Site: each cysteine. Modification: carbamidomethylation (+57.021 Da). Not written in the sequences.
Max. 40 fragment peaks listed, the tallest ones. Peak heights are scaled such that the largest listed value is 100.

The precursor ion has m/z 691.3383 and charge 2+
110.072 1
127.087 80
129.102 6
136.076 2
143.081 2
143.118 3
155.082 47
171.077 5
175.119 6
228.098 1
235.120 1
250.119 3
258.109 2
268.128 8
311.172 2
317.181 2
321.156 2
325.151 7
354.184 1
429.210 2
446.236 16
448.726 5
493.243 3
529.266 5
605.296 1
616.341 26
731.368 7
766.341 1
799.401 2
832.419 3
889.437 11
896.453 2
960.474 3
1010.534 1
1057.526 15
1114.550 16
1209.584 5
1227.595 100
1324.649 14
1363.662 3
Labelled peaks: nothing assigned
Assignment: no peptide assigned
Measured neutral mass: 1380.662 Da

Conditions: Biological source: Mus musculus. Sample conditions: strain: NOD; material: pancreatic islets. Peptides were generated by digestion with trypsin. The measurements were made on timsTOF. Charge deconvolution was applied to those fragments whose charge was readable.